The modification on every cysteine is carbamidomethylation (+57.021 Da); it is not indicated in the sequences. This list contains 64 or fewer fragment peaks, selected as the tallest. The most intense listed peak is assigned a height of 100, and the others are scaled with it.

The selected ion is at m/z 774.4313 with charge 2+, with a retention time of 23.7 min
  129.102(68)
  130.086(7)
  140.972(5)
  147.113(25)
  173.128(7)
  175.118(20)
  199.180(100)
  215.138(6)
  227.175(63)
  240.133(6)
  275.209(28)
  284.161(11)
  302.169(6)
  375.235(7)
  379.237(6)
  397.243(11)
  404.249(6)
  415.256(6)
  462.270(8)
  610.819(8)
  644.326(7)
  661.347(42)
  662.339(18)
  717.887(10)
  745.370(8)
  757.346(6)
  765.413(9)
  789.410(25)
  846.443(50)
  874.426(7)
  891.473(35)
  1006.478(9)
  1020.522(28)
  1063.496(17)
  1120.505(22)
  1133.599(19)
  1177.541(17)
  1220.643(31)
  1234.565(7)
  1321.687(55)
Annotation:
199.180  a2
129.102  y1-18
227.175  b2
1321.687  y11
661.347  y11(2+)
891.473  y7
1220.643  y10
275.209  y2
1020.522  y8
147.113  y1
1133.599  y9
662.339  y5
284.161  int LTS-18
397.243  b4-18
717.887  y12(2+)
610.819  y10(2+)
130.086  y1-17
644.326  y5-18
215.138  int LT
302.169  int LTS
415.256  b4
404.249  y3
Best candidate: ILTSIETKEEEKK
Match probability: 0.99
PTMs: none
Chemical formula: C67H118N16O25
Monoisotopic mass: 1546.8454 Da
Intensity explained: 71%
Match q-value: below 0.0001
Source protein: 14-3-3 protein epsilon (DPMN_015430, A0A9D4NB14)
Position in protein: 62-74
Protein's organism: Dreissena polymorpha
Stretches of unproven order: T7-K8

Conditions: Source species: Dreissena polymorpha. Cleavage enzyme: trypsin. MS instrument: Q Exactive.